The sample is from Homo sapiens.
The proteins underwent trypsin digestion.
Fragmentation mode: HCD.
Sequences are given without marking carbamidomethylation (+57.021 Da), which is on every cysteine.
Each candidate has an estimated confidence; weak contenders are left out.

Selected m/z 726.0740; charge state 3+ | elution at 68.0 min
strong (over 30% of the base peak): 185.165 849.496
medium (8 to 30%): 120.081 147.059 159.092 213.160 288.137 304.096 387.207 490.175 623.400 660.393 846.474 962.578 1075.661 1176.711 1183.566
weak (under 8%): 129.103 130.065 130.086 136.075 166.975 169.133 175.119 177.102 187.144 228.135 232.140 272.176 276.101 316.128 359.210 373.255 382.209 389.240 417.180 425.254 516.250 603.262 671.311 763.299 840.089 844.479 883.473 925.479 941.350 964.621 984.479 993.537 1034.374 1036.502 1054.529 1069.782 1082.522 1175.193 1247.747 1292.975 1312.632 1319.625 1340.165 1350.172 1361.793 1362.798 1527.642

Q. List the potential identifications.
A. (carb)-VLMEWINATLLPEHIVVR (confidence 99%)

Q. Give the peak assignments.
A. [(159.092, "Imm-W"), (175.119, "y1"), (359.210, "a3"), (373.255, "y3"), (387.207, "b3"), (425.254, "y7++"), (516.250, "b4"), (623.400, "y5"), (849.496, "y7"), (962.578, "y8"), (1075.661, "y9"), (1176.711, "y10"), (1247.747, "y11"), (1361.793, "y12"), (1362.798, "y12 isotope")]

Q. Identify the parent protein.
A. Gamma-parvin (PARVG, Q9HBI0), residues 49 to 66.

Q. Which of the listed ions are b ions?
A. b3 and b4.